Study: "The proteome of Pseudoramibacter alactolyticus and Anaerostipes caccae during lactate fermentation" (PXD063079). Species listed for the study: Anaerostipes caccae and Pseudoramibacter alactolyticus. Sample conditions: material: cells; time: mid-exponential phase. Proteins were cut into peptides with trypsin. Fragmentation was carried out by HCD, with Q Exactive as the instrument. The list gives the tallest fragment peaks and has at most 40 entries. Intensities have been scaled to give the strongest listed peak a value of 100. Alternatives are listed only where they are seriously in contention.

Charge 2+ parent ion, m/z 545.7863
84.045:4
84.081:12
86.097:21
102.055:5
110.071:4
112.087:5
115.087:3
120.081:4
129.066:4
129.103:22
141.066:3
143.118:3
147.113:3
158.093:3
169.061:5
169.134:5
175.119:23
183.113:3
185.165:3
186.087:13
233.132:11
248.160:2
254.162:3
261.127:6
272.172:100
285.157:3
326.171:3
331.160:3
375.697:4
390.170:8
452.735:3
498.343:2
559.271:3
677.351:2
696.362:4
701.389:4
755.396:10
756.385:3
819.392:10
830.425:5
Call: M(ox)IEVSKDPR
Confidence: 0.90
Modifications: oxidation on M1; Calculated mass: 1089.5488 Da; Precursor error: +8.4 ppm; Matched intensity: 68%; Bond coverage: 4 of 8; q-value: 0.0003; Protein's organism: Anaerostipes caccae; Precursor neutral mass: 1089.558 Da; Residues whose order the peaks leave open: M1-I2, V4-D7
Ion assignments: {"imm E-H2O": 84.045, "imm K-NH3": 84.081, "imm L/I": 86.097, "imm E": 102.055, "imm R-NH3": 112.087, "y1-NH3": 158.093, "y1": 175.119, "a2": 233.132, "y2-H2O": 254.162, "b2": 261.127, "y2": 272.172, "b3-CH4SO": 326.171, "int SKD": 331.160, "b3": 390.170, "y6": 701.389, "b7-CH4SO": 755.396, "b7": 819.392}